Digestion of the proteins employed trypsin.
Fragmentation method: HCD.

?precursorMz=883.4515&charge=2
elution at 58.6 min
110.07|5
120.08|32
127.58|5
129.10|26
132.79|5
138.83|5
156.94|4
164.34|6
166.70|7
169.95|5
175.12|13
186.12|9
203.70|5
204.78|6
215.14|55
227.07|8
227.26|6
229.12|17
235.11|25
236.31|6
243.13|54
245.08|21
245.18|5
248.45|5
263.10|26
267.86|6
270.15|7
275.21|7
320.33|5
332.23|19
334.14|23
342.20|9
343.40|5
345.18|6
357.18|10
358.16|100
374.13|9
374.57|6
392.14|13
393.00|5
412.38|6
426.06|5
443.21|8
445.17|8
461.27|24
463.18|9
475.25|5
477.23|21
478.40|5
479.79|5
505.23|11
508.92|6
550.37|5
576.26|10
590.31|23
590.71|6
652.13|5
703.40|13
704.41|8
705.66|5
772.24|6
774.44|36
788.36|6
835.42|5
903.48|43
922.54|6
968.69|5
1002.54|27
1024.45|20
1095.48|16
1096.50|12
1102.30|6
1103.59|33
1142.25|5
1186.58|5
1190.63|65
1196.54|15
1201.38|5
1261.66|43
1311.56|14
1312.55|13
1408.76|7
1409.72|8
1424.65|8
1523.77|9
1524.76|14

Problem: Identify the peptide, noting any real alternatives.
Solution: LQ[Deamidated]DFASTVEALEEGKK (confidence 99%)

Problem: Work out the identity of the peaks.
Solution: 358.16 b3, 1190.63 y11, 215.14 a2, 243.13 b2, 1261.66 y12, 903.48 y8, 774.44 y7, 1103.59 y10, 120.08 Imm-F, 1002.54 y9, 263.10 internal DF, 129.10 y1-H2O, 235.11 internal DF-CO, 461.27 y4, 590.31 y5, 334.14 internal DFA, 477.23 a4, 245.08 internal Q[Deamidated]D, 332.23 y3, 229.12 internal VE, 703.40 y6, 392.14 internal Q[Deamidated]DF, 505.23 b4, 576.26 b5, 186.12 internal GK, 463.18 internal Q[Deamidated]DFA, 443.21 internal EALE, 275.21 y2

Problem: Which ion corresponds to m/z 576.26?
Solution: It is b5 at m/z 576.26: the first 5 residues (LQDFA), charge 1+.